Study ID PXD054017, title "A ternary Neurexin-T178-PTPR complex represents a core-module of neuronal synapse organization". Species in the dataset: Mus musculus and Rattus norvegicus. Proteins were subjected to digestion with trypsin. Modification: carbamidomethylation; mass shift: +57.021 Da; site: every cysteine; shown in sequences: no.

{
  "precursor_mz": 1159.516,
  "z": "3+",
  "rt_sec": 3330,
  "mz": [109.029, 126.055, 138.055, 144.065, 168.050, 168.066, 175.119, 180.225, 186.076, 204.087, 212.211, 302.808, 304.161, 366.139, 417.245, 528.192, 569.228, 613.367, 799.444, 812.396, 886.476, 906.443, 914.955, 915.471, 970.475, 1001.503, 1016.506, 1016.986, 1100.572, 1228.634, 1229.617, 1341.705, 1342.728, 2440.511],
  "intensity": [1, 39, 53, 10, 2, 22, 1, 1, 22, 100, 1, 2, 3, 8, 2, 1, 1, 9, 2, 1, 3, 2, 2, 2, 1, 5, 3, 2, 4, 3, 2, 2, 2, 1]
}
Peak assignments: 204.087 -> oxonium HexNAc; 138.055 -> oxonium HexNAc fragment; 186.076 -> oxonium HexNAc-H2O; 168.066 -> oxonium HexNAc-2H2O; 144.065 -> oxonium HexNAc fragment; 613.367 -> y5; 366.139 -> oxonium HexHexNAc; 1001.503 -> y8; 1100.572 -> y9; 886.476 -> y7; 304.161 -> y2; 1228.634 -> y10; 1016.506 -> Y1^2+; 417.245 -> y3; 1341.705 -> y11; 799.444 -> y6; 914.955 -> Y0^2+; 528.192 -> oxonium Hex2HexNAc; 175.119 -> y1
Assignment: SGGNATLQVDSWPVIER carrying about 1648 Da of N-glycan of unsettled composition - high
Observed mass: 3475.526 Da